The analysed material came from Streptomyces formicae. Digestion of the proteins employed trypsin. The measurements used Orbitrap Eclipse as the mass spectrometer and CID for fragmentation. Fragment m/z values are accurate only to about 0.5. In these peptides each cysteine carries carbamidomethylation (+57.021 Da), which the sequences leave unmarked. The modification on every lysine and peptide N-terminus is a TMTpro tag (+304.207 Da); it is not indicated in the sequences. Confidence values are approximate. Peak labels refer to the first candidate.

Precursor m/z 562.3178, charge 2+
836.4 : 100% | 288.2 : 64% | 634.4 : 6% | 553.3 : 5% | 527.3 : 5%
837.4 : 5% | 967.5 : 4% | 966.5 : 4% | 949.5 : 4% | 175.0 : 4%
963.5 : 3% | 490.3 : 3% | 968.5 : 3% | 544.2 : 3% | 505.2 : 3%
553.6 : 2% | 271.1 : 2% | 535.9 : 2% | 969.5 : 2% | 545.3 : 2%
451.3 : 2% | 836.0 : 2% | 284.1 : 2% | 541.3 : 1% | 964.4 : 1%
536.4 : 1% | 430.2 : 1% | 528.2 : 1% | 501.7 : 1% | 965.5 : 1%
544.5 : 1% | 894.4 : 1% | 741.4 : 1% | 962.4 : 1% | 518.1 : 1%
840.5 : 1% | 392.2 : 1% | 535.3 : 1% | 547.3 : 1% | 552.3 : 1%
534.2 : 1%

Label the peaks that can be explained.
175.0 y1+ +R; 288.2 y2+ +L; 490.3 y4+ +SD; 505.2 b2+ +SL; 634.4 b3+ +E; 836.4 b5+ +SD; 949.5 b6+ +L; 271.1 y2-NH3+; 553.3 p-H2O++; 837.4 b5+ iso1

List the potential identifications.
SLESDLR
Assignment confidence: almost certain, 98%
Not ruled out: none in contention

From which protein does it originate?
Transcriptional regulator, TetR family (KY5_3159c, A0A291Q9K3), residues 72 to 78 (other genes whose proteins hold it: 1).

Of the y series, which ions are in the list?
y1, y2 and y4.

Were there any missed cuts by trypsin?
None present.

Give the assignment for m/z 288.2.
m/z: 288.2 | Ion: y2+ | Description: the last 2 residues (LR), charge 1+